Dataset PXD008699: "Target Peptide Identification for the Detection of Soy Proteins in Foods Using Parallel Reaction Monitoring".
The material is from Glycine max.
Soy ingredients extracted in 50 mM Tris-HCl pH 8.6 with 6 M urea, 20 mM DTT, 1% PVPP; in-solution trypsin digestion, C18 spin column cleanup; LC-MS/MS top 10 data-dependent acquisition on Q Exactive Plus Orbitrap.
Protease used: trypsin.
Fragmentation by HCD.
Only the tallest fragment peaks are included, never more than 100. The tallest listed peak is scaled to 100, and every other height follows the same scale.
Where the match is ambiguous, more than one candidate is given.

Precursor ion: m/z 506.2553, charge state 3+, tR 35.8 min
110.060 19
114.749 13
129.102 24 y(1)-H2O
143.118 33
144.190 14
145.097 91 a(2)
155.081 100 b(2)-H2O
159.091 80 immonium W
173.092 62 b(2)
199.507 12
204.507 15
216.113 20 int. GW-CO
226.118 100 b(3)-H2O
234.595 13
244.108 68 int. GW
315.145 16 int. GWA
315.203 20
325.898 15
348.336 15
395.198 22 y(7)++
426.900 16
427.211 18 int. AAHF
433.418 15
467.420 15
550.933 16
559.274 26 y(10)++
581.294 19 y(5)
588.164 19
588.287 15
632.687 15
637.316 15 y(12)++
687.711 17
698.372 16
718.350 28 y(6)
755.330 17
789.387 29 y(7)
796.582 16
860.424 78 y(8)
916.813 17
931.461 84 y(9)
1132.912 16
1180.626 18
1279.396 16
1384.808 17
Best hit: ATAVGWAAAHFSAEK
Confidence: very high, 99%
Mods: none
Molecular formula: C69H101N19O20
Calculated monoisotopic mass: 1515.7470 Da
Precursor error: -1.9 ppm
Intensity explained: 67%
Backbone bonds with an ion: 8 of 14
Stretches of unproven order: A1-T2, V4-G5, F11-K15